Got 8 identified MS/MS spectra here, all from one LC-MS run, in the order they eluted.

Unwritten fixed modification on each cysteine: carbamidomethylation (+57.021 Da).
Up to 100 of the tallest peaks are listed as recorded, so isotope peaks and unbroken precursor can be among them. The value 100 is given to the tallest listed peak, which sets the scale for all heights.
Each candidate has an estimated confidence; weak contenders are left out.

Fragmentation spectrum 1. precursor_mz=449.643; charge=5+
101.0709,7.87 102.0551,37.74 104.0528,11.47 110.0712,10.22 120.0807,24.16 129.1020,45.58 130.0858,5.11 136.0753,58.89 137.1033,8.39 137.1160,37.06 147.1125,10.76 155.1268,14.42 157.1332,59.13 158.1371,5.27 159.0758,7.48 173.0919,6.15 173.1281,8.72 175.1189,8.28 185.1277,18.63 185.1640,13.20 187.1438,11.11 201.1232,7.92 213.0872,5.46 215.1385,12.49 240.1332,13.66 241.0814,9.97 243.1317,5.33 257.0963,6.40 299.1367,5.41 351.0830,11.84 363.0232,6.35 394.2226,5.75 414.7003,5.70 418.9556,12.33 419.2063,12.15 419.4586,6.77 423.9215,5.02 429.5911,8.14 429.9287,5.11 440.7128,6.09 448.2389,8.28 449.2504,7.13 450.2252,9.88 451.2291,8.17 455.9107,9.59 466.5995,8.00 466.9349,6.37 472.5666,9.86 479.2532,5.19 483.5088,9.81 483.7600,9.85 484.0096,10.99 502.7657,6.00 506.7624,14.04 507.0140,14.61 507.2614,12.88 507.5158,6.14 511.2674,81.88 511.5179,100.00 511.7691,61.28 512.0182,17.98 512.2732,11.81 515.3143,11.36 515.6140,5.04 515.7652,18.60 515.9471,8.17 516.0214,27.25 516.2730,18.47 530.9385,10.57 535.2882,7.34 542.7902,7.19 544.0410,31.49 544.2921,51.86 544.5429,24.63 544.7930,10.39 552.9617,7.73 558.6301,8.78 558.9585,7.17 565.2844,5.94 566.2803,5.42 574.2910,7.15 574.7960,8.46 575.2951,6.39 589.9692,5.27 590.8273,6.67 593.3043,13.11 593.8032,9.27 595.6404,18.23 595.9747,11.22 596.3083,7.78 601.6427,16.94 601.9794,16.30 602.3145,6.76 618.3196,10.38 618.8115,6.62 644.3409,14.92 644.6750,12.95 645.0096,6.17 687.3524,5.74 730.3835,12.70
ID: ALEKEEEEEKQKSLLRER (strong, 90%)
Peak identities:
* 101.0709 = imm(Q)
* 102.0551 = imm(E)
* 157.1332 = a2
* 158.1371 = a2 isotope
* 175.1189 = y1
* 185.1277 = b2
* 429.5911 = y10+++
* 429.9287 = y10+++ isotope
* 515.3143 = y8++
* 515.6140 = y12+++
* 515.9471 = y12+++ isotope
* 558.6301 = y13+++
* 595.6404 = b15+++
* 595.9747 = b15+++ isotope
* 596.3083 = b15+++ 2nd isotope
* 601.6427 = y14+++
* 601.9794 = y14+++ isotope
* 602.3145 = y14+++ 2nd isotope
* 644.3409 = y15+++
* 644.6750 = y15+++ isotope
* 645.0096 = y15+++ 2nd isotope
* 687.3524 = y16+++

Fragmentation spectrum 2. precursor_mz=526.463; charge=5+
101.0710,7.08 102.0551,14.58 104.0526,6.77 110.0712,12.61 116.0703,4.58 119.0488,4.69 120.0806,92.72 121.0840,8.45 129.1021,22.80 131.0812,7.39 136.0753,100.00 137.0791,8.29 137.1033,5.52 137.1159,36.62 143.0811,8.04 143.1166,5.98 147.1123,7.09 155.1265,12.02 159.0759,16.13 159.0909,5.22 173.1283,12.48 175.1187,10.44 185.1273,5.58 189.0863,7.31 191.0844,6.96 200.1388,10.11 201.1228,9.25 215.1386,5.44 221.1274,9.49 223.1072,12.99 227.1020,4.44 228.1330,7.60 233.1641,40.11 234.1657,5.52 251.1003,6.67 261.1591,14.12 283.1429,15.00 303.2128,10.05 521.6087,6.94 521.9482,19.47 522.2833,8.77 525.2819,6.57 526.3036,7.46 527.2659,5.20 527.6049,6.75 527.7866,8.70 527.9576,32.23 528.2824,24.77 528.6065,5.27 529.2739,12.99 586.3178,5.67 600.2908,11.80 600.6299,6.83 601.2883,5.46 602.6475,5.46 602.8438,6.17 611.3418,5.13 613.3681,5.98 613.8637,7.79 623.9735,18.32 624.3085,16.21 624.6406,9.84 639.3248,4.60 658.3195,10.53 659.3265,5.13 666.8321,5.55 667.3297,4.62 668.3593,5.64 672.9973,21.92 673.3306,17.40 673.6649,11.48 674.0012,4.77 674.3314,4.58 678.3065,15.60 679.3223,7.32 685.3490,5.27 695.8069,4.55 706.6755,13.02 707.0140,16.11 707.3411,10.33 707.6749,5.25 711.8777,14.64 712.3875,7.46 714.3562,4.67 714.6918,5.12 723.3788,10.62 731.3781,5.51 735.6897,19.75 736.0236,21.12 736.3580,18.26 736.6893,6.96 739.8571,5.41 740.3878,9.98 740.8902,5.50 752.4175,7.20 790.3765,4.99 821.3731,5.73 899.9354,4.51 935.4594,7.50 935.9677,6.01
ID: LFYSTFATDDRKEGM[Oxidation]TAFVEKR (very strong, 99%)
Peak identities:
* 102.0551 = imm(E)
* 104.0526 = imm(M)
* 120.0806 = imm(F)
* 121.0840 = imm(F) isotope
* 136.0753 = imm(Y)
* 137.0791 = imm(Y) isotope
* 175.1187 = y1
* 233.1641 = a2
* 234.1657 = a2 isotope
* 261.1591 = b2
* 303.2128 = y2
* 529.2739 = DRKE internal
* 600.2908 = y15+++
* 600.6299 = y15+++ isotope
* 623.9735 = y16+++
* 624.3085 = y16+++ isotope
* 624.6406 = y16+++ 2nd isotope
* 672.9973 = y17+++
* 673.3306 = y17+++ isotope
* 673.6649 = y17+++ 2nd isotope
* 674.0012 = y17+++ 3rd isotope
* 706.6755 = y18+++
* 707.0140 = y18+++ isotope
* 714.3562 = b12-H2O++
* 735.6897 = y19+++
* 736.0236 = y19+++ isotope
* 736.3580 = y19+++ 2nd isotope
* 736.6893 = y19+++ 3rd isotope
* 899.9354 = y15++
* 935.4594 = y16++
* 935.9677 = y16++ isotope

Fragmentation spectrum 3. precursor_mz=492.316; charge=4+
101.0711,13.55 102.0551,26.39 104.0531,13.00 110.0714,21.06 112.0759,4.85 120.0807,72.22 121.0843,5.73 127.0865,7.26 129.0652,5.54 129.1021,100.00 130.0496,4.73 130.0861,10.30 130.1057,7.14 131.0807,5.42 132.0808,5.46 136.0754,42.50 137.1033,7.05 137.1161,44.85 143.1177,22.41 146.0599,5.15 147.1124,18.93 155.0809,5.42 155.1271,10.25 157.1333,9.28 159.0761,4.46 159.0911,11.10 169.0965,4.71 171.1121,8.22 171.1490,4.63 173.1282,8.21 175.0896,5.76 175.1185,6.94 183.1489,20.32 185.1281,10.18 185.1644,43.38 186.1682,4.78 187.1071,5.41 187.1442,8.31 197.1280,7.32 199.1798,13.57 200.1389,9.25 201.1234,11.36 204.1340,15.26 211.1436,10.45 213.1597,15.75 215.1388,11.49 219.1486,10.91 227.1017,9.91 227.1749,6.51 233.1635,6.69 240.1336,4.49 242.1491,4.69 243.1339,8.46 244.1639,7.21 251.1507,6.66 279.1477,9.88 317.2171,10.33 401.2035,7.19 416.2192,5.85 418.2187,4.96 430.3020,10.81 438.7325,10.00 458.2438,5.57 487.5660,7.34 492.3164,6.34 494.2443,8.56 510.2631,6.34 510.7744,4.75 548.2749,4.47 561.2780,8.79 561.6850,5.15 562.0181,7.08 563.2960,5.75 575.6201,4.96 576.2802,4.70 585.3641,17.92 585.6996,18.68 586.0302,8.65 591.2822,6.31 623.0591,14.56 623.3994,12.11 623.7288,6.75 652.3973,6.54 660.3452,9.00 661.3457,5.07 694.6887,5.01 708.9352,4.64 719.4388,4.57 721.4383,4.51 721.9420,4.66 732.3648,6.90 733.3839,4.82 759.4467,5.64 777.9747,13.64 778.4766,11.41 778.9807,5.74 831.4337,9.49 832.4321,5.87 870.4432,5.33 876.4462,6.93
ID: VLAKLAEKEKVDLVLLGK (very strong, 99%)
Peak identities:
* 102.0551 = imm(E)
* 129.1021 = y1-H2O
* 130.0861 = y1-NH3
* 130.1057 = y1-H2O isotope
* 147.1124 = y1
* 185.1644 = a2
* 186.1682 = a2 isotope
* 187.1071 = y2-NH3
* 204.1340 = y2
* 213.1597 = b2
* 317.2171 = y3
* 430.3020 = y4
* 492.3164 = precursor++++
* 561.6850 = y15+++
* 562.0181 = y15+++ isotope
* 585.3641 = y16+++
* 585.6996 = y16+++ isotope
* 586.0302 = y16+++ 2nd isotope
* 623.0591 = y17+++
* 623.3994 = y17+++ isotope
* 623.7288 = y17+++ 2nd isotope
* 719.4388 = b13++
* 721.4383 = y13++
* 721.9420 = y13++ isotope
* 777.9747 = y14++
* 778.4766 = y14++ isotope
* 778.9807 = y14++ 2nd isotope

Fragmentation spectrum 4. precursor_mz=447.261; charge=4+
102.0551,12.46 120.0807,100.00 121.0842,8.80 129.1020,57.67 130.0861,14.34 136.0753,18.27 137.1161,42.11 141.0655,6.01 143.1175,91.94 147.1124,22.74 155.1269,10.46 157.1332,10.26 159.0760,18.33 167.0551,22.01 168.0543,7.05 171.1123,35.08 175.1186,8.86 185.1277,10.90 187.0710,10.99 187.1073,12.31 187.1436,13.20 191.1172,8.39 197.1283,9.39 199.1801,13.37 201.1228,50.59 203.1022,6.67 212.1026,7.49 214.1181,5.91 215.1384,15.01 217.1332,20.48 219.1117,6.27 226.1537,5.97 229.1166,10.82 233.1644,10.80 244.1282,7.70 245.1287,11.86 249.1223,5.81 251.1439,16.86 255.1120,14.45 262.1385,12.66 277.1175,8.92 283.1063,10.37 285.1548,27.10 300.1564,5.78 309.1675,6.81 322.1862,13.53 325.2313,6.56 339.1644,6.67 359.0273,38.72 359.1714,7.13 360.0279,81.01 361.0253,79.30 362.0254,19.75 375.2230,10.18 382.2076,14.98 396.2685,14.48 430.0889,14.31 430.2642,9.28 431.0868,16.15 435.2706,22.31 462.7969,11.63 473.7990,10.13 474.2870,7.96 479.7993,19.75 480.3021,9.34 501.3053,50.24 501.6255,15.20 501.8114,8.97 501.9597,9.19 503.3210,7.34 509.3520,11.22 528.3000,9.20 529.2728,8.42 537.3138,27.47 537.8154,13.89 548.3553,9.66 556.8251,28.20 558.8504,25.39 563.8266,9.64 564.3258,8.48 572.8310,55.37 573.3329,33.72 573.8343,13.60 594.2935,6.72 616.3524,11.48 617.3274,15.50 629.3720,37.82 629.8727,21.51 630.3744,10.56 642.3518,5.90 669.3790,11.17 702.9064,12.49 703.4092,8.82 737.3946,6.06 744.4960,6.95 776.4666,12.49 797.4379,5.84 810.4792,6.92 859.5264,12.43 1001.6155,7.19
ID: AVNPFLADVDKLKLDK (very strong, 99%)
Peak identities:
* 120.0807 = imm(F)
* 121.0842 = imm(F) isotope
* 129.1020 = y1-H2O
* 130.0861 = y1-NH3
* 143.1175 = a2
* 147.1124 = y1
* 171.1123 = b2
* 244.1282 = y2-H2O
* 262.1385 = y2
* 285.1548 = b3
* 300.1564 = LAD internal
* 359.1714 = NPF internal
* 375.2230 = y3
* 382.2076 = b4
* 430.2642 = y7++
* 479.7993 = y8++
* 480.3021 = y8++ isotope
* 503.3210 = y4
* 529.2728 = b5
* 537.3138 = y9++
* 537.8154 = y9++ isotope
* 563.8266 = y10-H2O++
* 564.3258 = y10-H2O++ isotope
* 572.8310 = y10++
* 573.3329 = y10++ isotope
* 573.8343 = y10++ 2nd isotope
* 629.3720 = y11++
* 629.8727 = y11++ isotope
* 630.3744 = y11++ 2nd isotope
* 702.9064 = y12++
* 703.4092 = y12++ isotope
* 744.4960 = y6
* 859.5264 = y7

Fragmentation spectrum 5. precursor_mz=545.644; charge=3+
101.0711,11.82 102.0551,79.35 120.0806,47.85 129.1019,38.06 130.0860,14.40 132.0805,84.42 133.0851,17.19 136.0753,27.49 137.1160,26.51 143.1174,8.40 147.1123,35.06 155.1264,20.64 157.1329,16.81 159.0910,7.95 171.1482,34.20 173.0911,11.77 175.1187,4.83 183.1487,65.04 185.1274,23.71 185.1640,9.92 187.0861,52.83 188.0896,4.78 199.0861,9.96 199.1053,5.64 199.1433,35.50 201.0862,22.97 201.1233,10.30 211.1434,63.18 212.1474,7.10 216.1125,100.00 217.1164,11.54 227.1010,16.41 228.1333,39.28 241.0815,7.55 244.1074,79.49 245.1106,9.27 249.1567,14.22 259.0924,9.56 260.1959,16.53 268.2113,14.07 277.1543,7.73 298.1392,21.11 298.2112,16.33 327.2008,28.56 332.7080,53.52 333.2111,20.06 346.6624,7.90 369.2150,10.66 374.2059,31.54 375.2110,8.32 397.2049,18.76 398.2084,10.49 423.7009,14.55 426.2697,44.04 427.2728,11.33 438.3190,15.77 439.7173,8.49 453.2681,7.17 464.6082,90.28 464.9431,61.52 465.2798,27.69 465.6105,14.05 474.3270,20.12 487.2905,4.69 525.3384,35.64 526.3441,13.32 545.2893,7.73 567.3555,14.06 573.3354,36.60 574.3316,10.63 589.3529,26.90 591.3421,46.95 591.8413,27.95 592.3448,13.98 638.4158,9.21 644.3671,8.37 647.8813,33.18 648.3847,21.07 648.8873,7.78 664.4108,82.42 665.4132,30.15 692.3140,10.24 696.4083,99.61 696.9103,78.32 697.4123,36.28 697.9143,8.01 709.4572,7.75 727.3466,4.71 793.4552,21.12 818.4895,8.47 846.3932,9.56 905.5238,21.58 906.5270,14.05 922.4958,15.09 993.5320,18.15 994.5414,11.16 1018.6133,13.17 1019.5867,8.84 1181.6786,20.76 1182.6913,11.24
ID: GWPLYLSTKN[Deamidated]TILK (very strong, 99%)
Peak identities:
* 129.1019 = y1-H2O
* 130.0860 = y1-NH3
* 136.0753 = imm(Y)
* 147.1123 = y1
* 159.0910 = imm(W)
* 216.1125 = a2
* 217.1164 = a2 isotope
* 244.1074 = b2
* 245.1106 = b2 isotope
* 260.1959 = y2
* 374.2059 = PLY internal
* 375.2110 = PLY internal isotope
* 453.2681 = y8++
* 464.6082 = y12+++
* 464.9431 = y12+++ isotope
* 465.2798 = y12+++ 2nd isotope
* 465.6105 = y12+++ 3rd isotope
* 474.3270 = y4
* 487.2905 = PLYL internal
* 589.3529 = y5
* 591.3421 = y10++
* 591.8413 = y10++ isotope
* 592.3448 = y10++ 2nd isotope
* 647.8813 = y11++
* 648.3847 = y11++ isotope
* 648.8873 = y11++ 2nd isotope
* 696.4083 = y12++
* 696.9103 = y12++ isotope
* 697.4123 = y12++ 2nd isotope
* 697.9143 = y12++ 3rd isotope
* 818.4895 = y7
* 905.5238 = y8
* 906.5270 = y8 isotope
* 1018.6133 = y9
* 1181.6786 = y10
* 1182.6913 = y10 isotope

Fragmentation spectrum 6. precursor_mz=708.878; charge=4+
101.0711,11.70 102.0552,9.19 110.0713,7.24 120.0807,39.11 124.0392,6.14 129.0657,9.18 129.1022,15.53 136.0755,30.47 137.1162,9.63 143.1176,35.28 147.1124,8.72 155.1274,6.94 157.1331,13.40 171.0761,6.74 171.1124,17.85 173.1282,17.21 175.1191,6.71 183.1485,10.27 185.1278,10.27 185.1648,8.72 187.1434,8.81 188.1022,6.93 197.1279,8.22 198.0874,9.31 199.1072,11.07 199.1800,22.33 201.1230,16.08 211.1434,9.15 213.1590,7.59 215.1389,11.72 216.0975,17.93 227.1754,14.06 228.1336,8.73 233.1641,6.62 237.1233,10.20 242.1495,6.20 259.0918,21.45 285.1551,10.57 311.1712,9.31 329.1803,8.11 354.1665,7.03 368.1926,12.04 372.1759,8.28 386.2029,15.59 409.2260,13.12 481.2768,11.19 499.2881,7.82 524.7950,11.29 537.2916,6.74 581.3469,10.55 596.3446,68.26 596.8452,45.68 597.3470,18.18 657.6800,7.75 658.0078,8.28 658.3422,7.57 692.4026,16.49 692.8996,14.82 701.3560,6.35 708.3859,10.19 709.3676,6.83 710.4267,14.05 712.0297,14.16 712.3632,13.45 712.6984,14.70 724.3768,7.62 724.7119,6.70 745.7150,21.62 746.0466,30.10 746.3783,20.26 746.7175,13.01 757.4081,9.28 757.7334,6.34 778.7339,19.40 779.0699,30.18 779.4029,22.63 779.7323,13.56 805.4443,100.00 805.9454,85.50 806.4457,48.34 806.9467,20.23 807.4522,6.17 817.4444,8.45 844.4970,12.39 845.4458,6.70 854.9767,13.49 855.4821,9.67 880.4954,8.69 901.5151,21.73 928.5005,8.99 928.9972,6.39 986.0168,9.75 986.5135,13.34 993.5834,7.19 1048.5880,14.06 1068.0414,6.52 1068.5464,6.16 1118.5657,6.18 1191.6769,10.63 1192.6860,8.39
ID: GINTLVTYDM[Oxidation]VPEPKIIDAALRACR (very strong, 99%)
Peak identities:
* 102.0552 = imm(E)
* 136.0755 = imm(Y)
* 143.1176 = a2
* 171.1124 = b2
* 175.1191 = y1
* 188.1022 = y4+++
* 285.1551 = b3
* 311.1712 = INT-H2O internal
* 329.1803 = INT internal
* 368.1926 = b4-H2O
* 386.2029 = b4
* 409.2260 = y7++
* 481.2768 = b5-H2O
* 499.2881 = b5
* 537.2916 = y14+++
* 657.6800 = y17+++
* 692.4026 = y12++
* 692.8996 = y12++ isotope
* 712.0297 = y18+++
* 712.3632 = y18+++ isotope
* 712.6984 = y18+++ 2nd isotope
* 745.7150 = y19+++
* 746.0466 = y19+++ isotope
* 746.3783 = y19+++ 2nd isotope
* 746.7175 = y19+++ 3rd isotope
* 778.7339 = y20+++
* 779.0699 = y20+++ isotope
* 779.4029 = y20+++ 2nd isotope
* 779.7323 = y20+++ 3rd isotope
* 805.4443 = y14++
* 805.9454 = y14++ isotope
* 806.4457 = y14++ 2nd isotope
* 806.9467 = y14++ 3rd isotope
* 817.4444 = y7
* 845.4458 = b8-NH3
* 854.9767 = y15++
* 855.4821 = y15++ isotope
* 928.5005 = y16++
* 928.9972 = y16++ isotope
* 986.0168 = y17++
* 986.5135 = y17++ isotope

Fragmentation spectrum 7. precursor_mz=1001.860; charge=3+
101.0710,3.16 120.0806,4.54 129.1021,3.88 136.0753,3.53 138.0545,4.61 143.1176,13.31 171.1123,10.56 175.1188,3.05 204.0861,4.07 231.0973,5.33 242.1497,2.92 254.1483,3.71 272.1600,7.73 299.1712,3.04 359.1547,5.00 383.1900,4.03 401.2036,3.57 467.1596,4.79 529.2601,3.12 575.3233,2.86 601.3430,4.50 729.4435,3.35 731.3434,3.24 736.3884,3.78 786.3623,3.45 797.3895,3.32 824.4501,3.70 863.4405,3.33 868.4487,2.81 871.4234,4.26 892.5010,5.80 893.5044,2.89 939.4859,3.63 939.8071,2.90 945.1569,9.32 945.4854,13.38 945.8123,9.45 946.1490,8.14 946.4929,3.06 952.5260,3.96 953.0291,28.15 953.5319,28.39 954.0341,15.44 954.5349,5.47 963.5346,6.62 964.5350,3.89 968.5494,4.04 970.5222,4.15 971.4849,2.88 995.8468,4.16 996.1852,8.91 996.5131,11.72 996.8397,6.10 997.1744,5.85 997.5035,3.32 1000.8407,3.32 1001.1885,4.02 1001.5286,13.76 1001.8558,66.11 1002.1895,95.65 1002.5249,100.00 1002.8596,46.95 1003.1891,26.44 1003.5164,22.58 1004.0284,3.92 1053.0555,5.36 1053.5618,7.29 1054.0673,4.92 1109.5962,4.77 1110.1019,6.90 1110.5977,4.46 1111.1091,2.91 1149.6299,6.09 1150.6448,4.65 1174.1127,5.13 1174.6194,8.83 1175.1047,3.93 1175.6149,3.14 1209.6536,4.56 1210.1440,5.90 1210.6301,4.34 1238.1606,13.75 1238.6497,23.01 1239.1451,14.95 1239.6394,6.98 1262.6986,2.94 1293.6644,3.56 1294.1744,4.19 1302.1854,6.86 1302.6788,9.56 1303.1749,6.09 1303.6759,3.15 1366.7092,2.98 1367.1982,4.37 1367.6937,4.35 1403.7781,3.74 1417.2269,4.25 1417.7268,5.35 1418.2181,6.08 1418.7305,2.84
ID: AVTEQGAELSNEERNLLSVAYKNVVGGR (very strong, 99%)
Peak identities:
* 101.0710 = imm(Q)
* 136.0753 = imm(Y)
* 143.1176 = a2
* 171.1123 = b2
* 175.1188 = y1
* 231.0973 = TE internal
* 254.1483 = b3-H2O
* 272.1600 = b3
* 359.1547 = TEQ internal
* 383.1900 = b4-H2O
* 401.2036 = b4
* 529.2601 = b5
* 575.3233 = y11++
* 601.3430 = y6
* 729.4435 = y7
* 786.3623 = b8
* 871.4234 = b16++
* 892.5010 = y8
* 893.5044 = y8 isotope
* 945.1569 = y26+++
* 945.4854 = y26+++ isotope
* 945.8123 = y26+++ 2nd isotope
* 946.1490 = y26+++ 3rd isotope
* 952.5260 = y17++
* 963.5346 = y9
* 964.5350 = y9 isotope
* 971.4849 = b18++
* 995.8468 = precursor-H2O+++
* 996.1852 = precursor-NH3+++
* 996.5131 = precursor-NH3+++ isotope
* 996.8397 = precursor-NH3+++ 2nd isotope
* 997.1744 = precursor-NH3+++ 3rd isotope
* 1001.8558 = precursor+++
* 1002.1895 = precursor+++ isotope
* 1002.5249 = precursor+++ 2nd isotope
* 1002.8596 = precursor+++ 3rd isotope
* 1053.0555 = y19++
* 1053.5618 = y19++ isotope
* 1054.0673 = y19++ 2nd isotope
* 1109.5962 = y20++
* 1110.1019 = y20++ isotope
* 1110.5977 = y20++ 2nd isotope
* 1111.1091 = y20++ 3rd isotope
* 1149.6299 = y11
* 1174.1127 = y21++
* 1174.6194 = y21++ isotope
* 1209.6536 = y22++
* 1238.1606 = y23++
* 1262.6986 = y12
* 1293.6644 = y24-NH3++
* 1294.1744 = y24-NH3++ isotope
* 1302.1854 = y24++
* 1302.6788 = y24++ isotope
* 1303.1749 = y24++ 2nd isotope
* 1303.6759 = y24++ 3rd isotope
* 1366.7092 = y25++
* 1417.2269 = y26++
* 1417.7268 = y26++ isotope
* 1418.2181 = y26++ 2nd isotope
* 1418.7305 = y26++ 3rd isotope

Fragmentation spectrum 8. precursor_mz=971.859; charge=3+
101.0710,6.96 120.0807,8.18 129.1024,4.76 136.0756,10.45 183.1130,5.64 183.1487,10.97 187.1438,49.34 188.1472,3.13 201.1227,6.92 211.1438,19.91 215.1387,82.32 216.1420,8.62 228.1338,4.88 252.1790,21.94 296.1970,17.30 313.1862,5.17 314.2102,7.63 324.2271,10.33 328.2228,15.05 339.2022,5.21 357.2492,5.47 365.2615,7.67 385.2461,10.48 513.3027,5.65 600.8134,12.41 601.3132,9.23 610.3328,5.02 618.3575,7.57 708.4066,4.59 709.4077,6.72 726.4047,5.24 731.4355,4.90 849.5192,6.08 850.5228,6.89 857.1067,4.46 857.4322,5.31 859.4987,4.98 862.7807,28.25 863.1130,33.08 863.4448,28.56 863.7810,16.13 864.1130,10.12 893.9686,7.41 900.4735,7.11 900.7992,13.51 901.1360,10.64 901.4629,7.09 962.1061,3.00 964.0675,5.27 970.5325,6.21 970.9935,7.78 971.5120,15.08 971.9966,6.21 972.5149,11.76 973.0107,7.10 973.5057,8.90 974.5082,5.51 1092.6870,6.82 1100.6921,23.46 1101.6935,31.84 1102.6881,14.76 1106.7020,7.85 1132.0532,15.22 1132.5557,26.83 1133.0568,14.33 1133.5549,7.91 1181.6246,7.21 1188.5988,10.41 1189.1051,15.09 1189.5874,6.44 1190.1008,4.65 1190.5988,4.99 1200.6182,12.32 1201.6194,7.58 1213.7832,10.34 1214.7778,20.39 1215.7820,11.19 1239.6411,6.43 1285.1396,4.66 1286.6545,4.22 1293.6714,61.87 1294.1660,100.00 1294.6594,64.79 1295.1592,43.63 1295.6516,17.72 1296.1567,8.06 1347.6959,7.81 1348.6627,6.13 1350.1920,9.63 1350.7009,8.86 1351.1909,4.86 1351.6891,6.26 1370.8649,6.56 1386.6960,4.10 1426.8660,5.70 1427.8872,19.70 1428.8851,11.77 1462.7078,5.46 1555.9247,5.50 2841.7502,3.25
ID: TIIPLISQCTPKVDFPQ[Deamidated]DQLTALTGR (strong, 95%)
Peak identities:
* 101.0710 = imm(Q)
* 120.0807 = imm(F)
* 187.1438 = a2
* 188.1472 = a2 isotope
* 215.1387 = b2
* 216.1420 = b2 isotope
* 324.2271 = IIP internal
* 328.2228 = b3
* 600.8134 = y11++
* 601.3132 = y11++ isotope
* 618.3575 = y6
* 726.4047 = b13++
* 731.4355 = y7
* 849.5192 = b8-NH3
* 859.4987 = y8
* 862.7807 = y23+++
* 863.1130 = y23+++ isotope
* 863.4448 = y23+++ 2nd isotope
* 863.7810 = y23+++ 3rd isotope
* 893.9686 = y16++
* 900.4735 = y24+++
* 1132.0532 = y20++
* 1132.5557 = y20++ isotope
* 1133.0568 = y20++ 2nd isotope
* 1133.5549 = y20++ 3rd isotope
* 1188.5988 = y21++
* 1189.1051 = y21++ isotope
* 1200.6182 = y11
* 1201.6194 = y11 isotope
* 1285.1396 = y23-NH3++
* 1293.6714 = y23++
* 1294.1660 = y23++ isotope
* 1294.6594 = y23++ 2nd isotope
* 1295.1592 = y23++ 3rd isotope
* 1347.6959 = y12
* 1350.1920 = y24++
* 1350.7009 = y24++ isotope
* 1351.1909 = y24++ 2nd isotope
* 1351.6891 = y24++ 3rd isotope
* 1462.7078 = y13

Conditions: The analysed material came from Homo sapiens. Experimental condition: material: prostate tissue (FFPE radical prostatectomy); extract: whole cell protein extract, SAX fractionated; method: Super-SILAC spike-in reference, Q Exactive. The proteins had been digested by trypsin. Precursors were fragmented using HCD.